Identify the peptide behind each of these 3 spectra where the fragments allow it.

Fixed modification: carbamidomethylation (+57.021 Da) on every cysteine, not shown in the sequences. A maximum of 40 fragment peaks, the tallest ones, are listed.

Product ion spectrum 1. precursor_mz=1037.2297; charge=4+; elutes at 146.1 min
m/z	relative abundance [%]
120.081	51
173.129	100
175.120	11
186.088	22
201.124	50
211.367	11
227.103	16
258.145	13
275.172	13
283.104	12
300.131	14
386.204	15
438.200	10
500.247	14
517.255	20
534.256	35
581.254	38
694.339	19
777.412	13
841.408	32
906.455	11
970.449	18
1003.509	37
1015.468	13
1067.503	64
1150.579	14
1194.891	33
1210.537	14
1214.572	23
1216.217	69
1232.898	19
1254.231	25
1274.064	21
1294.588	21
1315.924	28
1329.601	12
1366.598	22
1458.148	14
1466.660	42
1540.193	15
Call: SLGQNPTEAELRDMMSEIDRDGNGTVDFPEFLGMM[Oxidation]AR
Match confidence: 0.45
Also possible: SLGQNPTEAELRDMMSEIDRDGNGTVDFPEFLGM[Oxidation]MAR (0.45)
Identified fragments (first sequence): a2 (173.129), y32 3+ (1216.217), y9 (1067.503), imm(F) (120.081), b2 (201.124), b27 2+ (1466.660), y5 (581.254), y9-CH4SO (1003.509), y9 2+ (534.256), y7 (841.408), y35 3+ (1315.924), y33 3+ (1254.231), y10 (1214.572), int(GQ) (186.088), y5-CH4SO (517.255), y6 (694.339), y8 (970.449), int(PE) (227.103), b28 2+ (1540.193), b4 (386.204), b5 (500.247), y10-CH4SO (1150.579), b27-NH3 2+ (1458.148), int(GQN) (300.131), y36 4+ (1015.468), y7-CH4SO (777.412), b3 (258.145), y11 (1329.601), y1 (175.120), y8-CH4SO (906.455)

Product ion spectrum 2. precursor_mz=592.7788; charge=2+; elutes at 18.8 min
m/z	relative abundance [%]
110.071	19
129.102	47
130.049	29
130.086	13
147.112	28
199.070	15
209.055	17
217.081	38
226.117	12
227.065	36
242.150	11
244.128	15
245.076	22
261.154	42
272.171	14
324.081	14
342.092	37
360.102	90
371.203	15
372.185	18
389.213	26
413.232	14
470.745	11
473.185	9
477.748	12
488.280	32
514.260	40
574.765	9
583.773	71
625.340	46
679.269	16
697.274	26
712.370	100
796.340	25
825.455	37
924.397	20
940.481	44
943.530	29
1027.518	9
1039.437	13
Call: [Acetyl]-DSDLSHVQNK
Match confidence: 0.99
Mass error: -3.3 ppm | Backbone bonds with an ion: 9 of 9
Identified fragments: y6 (712.370), b3 (360.102), prec-H2O 2+ (583.773), y1-H2O (129.102), y5 (625.340), y8 (940.481), y2 (261.154), y9 2+ (514.260), a2 (217.081), b3-H2O (342.092), y7 (825.455), b2-H2O (227.065), y4 (488.280), a1 (130.049), y1 (147.112), y3 (389.213), b6 (697.274), b7 (796.340), b2 (245.076), b8 (924.397), imm(H) (110.071), y3-NH3 (372.185), b6-H2O (679.269), y3-H2O (371.203), y2-NH3 (244.128), y7 2+ (413.232), y1-NH3 (130.086), y8 2+ (470.745), y9 (1027.518), b4 (473.185)

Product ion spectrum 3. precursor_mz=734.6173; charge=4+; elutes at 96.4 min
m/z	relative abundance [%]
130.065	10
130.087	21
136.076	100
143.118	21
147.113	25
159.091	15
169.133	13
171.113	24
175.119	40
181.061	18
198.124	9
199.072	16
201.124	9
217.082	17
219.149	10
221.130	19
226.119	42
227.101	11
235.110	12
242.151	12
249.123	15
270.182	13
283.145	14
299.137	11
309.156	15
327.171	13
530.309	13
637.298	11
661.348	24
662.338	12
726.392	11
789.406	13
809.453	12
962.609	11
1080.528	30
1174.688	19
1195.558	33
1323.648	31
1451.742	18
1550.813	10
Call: EDPQTFYYAVAVVKKDSGFQMNQLR with an M+1 precursor
Match confidence: 0.90
Backbone bonds with an ion: 9 of 24
Identified fragments: imm(Y) (136.076), int(PQ) (226.119), y1 (175.119), y10 (1195.558), y11 (1323.648), y9 (1080.528), int(AV) (171.113), y5 (661.348), int(AV-CO) (143.118), int(TF-CO) (221.130), y12 (1451.742), a2 (217.082), int(TF) (249.123), int(VAV) (270.182), y6 (789.406), y4 (530.309), int(YA) (235.110), int(QL) (242.151), int(PQTFY) (637.298), y13 (1550.813), int(PQ-CO) (198.124)

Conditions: The sample under study is from Homo sapiens. The protease here was trypsin. Fragmentation technique: HCD.